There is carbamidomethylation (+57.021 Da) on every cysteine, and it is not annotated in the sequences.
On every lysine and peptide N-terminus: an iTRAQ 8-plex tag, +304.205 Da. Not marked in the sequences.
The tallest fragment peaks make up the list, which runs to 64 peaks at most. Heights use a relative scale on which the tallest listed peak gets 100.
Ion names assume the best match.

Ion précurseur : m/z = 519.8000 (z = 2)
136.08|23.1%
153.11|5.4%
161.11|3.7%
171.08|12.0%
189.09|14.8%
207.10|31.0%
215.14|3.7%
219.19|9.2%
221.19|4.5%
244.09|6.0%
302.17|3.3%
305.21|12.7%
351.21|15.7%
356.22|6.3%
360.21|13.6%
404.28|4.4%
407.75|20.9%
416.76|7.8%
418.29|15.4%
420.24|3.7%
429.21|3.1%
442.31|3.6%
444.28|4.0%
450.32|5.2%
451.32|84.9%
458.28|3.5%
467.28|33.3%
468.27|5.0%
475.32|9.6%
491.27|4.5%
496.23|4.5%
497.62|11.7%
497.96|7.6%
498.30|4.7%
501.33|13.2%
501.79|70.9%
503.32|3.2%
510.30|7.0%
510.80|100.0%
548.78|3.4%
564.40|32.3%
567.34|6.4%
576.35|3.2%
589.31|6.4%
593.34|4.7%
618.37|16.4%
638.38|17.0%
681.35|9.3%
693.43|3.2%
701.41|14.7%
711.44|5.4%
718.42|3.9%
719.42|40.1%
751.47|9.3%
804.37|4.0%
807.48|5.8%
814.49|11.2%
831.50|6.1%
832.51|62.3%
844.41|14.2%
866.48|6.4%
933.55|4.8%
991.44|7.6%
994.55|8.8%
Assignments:
mz,ion
189.09,y2-H2O
207.10,y2
302.17,y3-H2O
305.21,intact tag
418.29,b1
510.80,parent-H2O++
618.37,b3
701.41,b4-H2O
719.42,b4
814.49,b5-H2O
832.51,b5
933.55,b6
First choice: LAETLTS - 98%
Mods: only the fixed ones | Elemental formula: C38[13C]7H79N10[15N]O16 | Precursor mass error: -5.5 ppm | Share of listed intensity explained: 36% | Taxon: Phaeodactylum tricornutum | Observed mass: 1037.585 Da | Residues the ladder does not order: A2-E3

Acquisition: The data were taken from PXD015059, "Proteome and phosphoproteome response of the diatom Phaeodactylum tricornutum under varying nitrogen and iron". Sample species: Phaeodactylum tricornutum. Sample conditions: material: cells. The digestion used trypsin. Note that the instrument was LTQ Orbitrap Velos.